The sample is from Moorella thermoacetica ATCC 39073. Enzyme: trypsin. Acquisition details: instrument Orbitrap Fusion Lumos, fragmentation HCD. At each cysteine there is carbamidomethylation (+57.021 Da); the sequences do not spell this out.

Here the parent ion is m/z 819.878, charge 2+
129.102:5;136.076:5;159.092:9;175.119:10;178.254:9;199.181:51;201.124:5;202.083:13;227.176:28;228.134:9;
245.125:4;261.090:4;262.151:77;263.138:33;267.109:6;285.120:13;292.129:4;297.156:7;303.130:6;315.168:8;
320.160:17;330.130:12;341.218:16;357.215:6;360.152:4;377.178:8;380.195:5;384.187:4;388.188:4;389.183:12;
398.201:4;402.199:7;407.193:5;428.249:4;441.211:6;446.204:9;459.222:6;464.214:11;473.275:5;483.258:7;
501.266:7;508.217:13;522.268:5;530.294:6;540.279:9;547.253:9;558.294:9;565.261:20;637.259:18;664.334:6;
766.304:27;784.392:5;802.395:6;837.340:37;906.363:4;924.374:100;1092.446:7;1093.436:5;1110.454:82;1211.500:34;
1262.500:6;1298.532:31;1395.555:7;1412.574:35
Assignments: 159.092: Imm-W | 175.119: y1 | 199.181: a2 | 202.083: int. NS | 227.176: b2 | 228.134: int. LN | 245.125: y2-NH3 | 261.090: int. EM | 262.151: y2 | 285.120: int. NST-H2O | 297.156: int. LNS-H2O | 303.130: int. NST | 315.168: int. LNS | 330.130: int. AEE | 341.218: b3 | 360.152: y3-NH3 | 377.178: y3 | 428.249: b4 | 446.204: int. TWSA | 508.217: y4 | 637.259: y5 | 766.304: y6 | 784.392: b7-H2O | 837.340: y7 | 906.363: y8-H2O | 924.374: y8 | 1092.446: y9-H2O | 1093.436: y9-NH3 | 1110.454: y9 | 1211.500: y10 | 1298.532: y11 | 1395.555: y12-NH3 | 1412.574: y12
Top hit: LLNSTWSAEEMDSR, probability 99%
Chemical formula: C68H107N19O26S
Calculated monoisotopic mass: 1637.7355 Da
Cleavages seen: 12 of 13
Protein match: Pyruvate:ferredoxin oxidoreductase (Moth_0064, Q2RMD6)
Observed mass: 1637.741 Da